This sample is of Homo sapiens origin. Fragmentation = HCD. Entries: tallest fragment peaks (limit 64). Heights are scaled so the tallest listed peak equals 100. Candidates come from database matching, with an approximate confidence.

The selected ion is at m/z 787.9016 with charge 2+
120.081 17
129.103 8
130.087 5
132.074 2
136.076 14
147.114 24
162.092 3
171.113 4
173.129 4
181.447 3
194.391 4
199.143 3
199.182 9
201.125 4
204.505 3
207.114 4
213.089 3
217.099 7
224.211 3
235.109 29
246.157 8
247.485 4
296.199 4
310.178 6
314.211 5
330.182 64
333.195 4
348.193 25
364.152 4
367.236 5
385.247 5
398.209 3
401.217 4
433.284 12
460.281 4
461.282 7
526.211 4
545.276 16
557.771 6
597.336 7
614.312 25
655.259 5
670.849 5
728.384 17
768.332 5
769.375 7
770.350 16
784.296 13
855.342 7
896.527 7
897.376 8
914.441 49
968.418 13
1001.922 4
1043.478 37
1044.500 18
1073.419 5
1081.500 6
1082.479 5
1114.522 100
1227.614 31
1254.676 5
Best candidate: FSIIAEGEMHEAIK (confident)
PTMs: none
Elemental formula: C70H111N17O22S
Matched intensity: 68%
Source protein: Importin-5 (IPO5, O00410)
Precursor neutral mass: 1573.789 Da
Peaks accounted for: F immonium 120.081; y1-H2O 129.103; y1-NH3 130.087; y1 147.114; internal SI-CO 173.129; internal SI 201.125; a2 207.114; b2-H2O 217.099; b2 235.109; y3-NH3 314.211; b3-H2O 330.182; b3 348.193; internal SIIA 385.247; a4 433.284; y4 460.281; b4 461.282; y10²⁺ 557.771; y5 597.336; y11²⁺ 614.312; y12²⁺ 670.849; y6 728.384; y8 914.441; y9 1043.478; y10 1114.522; y11 1227.614